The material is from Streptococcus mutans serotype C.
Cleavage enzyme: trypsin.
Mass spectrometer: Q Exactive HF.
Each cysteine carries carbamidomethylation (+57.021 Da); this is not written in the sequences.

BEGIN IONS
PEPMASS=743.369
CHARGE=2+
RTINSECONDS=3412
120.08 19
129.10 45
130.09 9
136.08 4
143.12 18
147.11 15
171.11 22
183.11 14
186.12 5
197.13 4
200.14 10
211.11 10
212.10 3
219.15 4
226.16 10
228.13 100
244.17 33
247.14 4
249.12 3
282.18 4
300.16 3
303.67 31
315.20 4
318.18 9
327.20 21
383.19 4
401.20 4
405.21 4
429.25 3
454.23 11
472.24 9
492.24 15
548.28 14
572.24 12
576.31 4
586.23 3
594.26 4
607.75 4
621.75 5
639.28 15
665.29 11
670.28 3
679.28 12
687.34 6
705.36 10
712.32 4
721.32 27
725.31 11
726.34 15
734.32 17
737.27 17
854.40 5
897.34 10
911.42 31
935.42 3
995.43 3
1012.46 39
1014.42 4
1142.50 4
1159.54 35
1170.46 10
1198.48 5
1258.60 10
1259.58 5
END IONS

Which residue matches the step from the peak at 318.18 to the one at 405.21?
The separation is 87.03, consistent with serine (S) at residue mass 87.03.

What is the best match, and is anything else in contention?
- LNVFTGQSFSSGNK (0.99)

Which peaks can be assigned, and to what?
- 120.08: immonium F
- 129.10: y_1-H2O
- 130.09: y_1-NH3
- 147.11: y_1
- 200.14: a_2
- 211.11: b_2-NH3
- 219.15: internal-VF-CO
- 228.13: b_2
- 247.14: internal-VF
- 249.12: internal-FT
- 318.18: y_3
- 327.20: b_3
- 405.21: y_4
- 492.24: y_5
- 726.34: y_7
- 854.40: y_8
- 911.42: y_9
- 995.43: y_10-NH3
- 1012.46: y_10
- 1142.50: y_11-NH3
- 1159.54: y_11
- 1258.60: y_12

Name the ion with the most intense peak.
m/z: 228.13 | Ion: b_2 | Description: the first 2 residues (LN), charge 1+

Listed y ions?
y1, y3, y4, y5, y7, y8, y9, y10, y11 and y12.

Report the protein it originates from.
ATP-binding cassette domain-containing protein (IGS65_001580, A0AAX1K491), residues 587 to 600; number of other genes with the same peptide: 3.